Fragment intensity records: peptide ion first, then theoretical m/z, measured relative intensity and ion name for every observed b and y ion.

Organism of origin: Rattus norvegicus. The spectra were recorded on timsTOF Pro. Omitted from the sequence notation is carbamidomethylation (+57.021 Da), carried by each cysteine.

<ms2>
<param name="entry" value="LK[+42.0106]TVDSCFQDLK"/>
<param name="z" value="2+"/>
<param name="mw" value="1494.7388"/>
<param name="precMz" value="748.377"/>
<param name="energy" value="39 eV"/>
<masses>284.197 375.224 385.245 503.282 599.340 650.351 810.381 846.403 897.413 1012.440 1111.509 1121.530 1212.557 1236.557 1382.662</masses>
<heights>100 31 71 48 49 51 30 28 28 46 51 34 64 28 22</heights>
<assignment>"b2" "y3" "b3" "y4" "b5" "y5" "y6" "b7" "y7" "y8" "y9" "b9" "y10" "b10" "y11"</assignment>
</ms2>

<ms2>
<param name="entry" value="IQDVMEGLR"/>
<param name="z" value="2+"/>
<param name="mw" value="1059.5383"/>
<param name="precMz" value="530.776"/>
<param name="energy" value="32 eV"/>
<masses>242.150 345.224 357.177 456.245 474.267 587.286 605.308 704.376 819.403 947.461</masses>
<heights>44 15 100 21 45 49 55 59 58 36</heights>
<assignment>"b2" "y3" "b3" "b4" "y4" "b5" "y5" "y6" "y7" "y8"</assignment>
</ms2>

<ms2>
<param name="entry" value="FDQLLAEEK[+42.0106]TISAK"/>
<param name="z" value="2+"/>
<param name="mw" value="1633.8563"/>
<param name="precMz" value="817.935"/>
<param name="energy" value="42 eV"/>
<masses>263.103 305.182 391.161 418.266 504.245 519.314 617.329 688.366 689.419 817.409 818.462 947.504 1018.542 1116.557 1131.626 1244.710</masses>
<heights>67 64 45 61 12 52 66 54 57 100 41 8 54 52 35 61</heights>
<assignment>"b2" "y3" "b3" "y4" "b4" "y5" "b5" "b6" "y6" "b7" "y7" "y8" "y9" "b9" "y10" "y11"</assignment>
</ms2>

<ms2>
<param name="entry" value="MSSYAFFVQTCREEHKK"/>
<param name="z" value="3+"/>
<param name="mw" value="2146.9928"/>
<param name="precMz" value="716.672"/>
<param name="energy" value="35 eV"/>
<masses>306.112 469.175 544.269 608.299 657.833 687.281 731.367 804.901 826.453 840.420 921.951 965.467 1008.983 1087.531 1215.590 1314.658</masses>
<heights>46 62 47 36 40 36 44 69 17 100 56 50 77 41 13 7</heights>
<assignment>"b3" "b4" "y8 2+" "y9 2+" "y10 2+" "b6" "y11 2+" "y12 2+" "y6" "y13 2+" "y14 2+" "y15 2+" "y16 2+" "y8" "y9" "y10"</assignment>
</ms2>

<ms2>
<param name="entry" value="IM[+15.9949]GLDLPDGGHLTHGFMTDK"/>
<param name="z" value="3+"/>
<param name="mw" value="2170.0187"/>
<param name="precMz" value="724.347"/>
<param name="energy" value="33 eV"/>
<masses>261.127 262.140 318.148 494.228 546.259 561.766 618.308 641.296 650.809 659.343 698.318 756.849 813.391 835.377 870.904 871.423 927.446 936.424 955.957 1029.475 1049.508</masses>
<heights>36 16 64 13 58 22 81 40 60 17 22 100 68 46 54 48 25 22 46 58 7</heights>
<assignment>"b2" "y2" "b3" "y4" "b5" "b11 2+" "b12 2+" "y5" "y12 2+" "b6" "y6" "y14 2+" "y15 2+" "y7" "y16 2+" "b8" "y17 2+" "y8" "y18 2+" "y19 2+" "y9"</assignment>
</ms2>

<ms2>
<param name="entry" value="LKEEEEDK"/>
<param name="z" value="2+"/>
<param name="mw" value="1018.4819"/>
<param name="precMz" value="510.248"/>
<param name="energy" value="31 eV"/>
<masses>242.186 262.140 371.229 391.182 500.271 520.225 629.314 649.268 758.357 778.310 873.384 906.405</masses>
<heights>9 10 17 13 5 14 3 25 14 100 5 30</heights>
<assignment>"b2" "y2" "b3" "y3" "b4" "y4" "b5" "y5" "b6" "y6" "b7" "y7"</assignment>
</ms2>

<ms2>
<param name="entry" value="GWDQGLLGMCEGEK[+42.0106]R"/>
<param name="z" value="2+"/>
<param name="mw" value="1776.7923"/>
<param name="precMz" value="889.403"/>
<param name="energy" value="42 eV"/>
<masses>244.108 345.224 359.135 474.267 487.194 531.289 544.215 657.299 660.331 770.383 820.362 827.405 951.402 958.445 1008.424 1121.508 1234.592 1247.518 1291.613 1304.540 1419.672 1603.688</masses>
<heights>24 31 57 38 59 49 44 51 37 28 85 27 38 25 100 56 38 10 26 27 5 19</heights>
<assignment>"b2" "y2" "b3" "y3" "b4" "y4" "b5" "b6" "y5" "b7" "y6" "b8" "y7" "b9" "y8" "y9" "y10" "b11" "y11" "b12" "y12" "b14"</assignment>
</ms2>

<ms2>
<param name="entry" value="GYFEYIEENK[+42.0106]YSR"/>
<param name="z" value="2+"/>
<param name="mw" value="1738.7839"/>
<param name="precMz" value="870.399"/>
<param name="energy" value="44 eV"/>
<masses>221.092 262.151 368.160 425.214 497.203 595.320 660.266 709.363 773.350 838.405 902.393 967.448 1031.436 1080.532 1243.595 1372.638</masses>
<heights>63 47 49 76 60 31 59 67 67 100 83 70 23 84 55 57</heights>
<assignment>"b2" "y2" "b3" "y3" "b4" "y4" "b5" "y5" "b6" "y6" "b7" "y7" "b8" "y8" "y9" "y10"</assignment>
</ms2>

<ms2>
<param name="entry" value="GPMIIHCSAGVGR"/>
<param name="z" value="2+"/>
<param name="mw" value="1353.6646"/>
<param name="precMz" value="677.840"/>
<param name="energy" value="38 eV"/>
<masses>399.206 459.267 706.330 843.389 956.473 1069.557</masses>
<heights>96 100 75 46 68 31</heights>
<assignment>"b4" "y5" "y7" "y8" "y9" "y10"</assignment>
</ms2>

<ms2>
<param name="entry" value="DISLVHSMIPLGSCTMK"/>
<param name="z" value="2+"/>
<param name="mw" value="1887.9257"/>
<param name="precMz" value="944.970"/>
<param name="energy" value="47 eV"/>
<masses>229.118 278.153 316.150 379.201 429.234 528.303 665.362 683.285 752.394 883.434 893.422 996.518 1137.547 1224.578</masses>
<heights>93 64 43 54 63 58 81 60 68 19 100 35 40 22</heights>
<assignment>"b2" "y2" "b3" "y3" "b4" "b5" "b6" "y6" "b7" "b8" "y8" "b9" "y10" "y11"</assignment>
</ms2>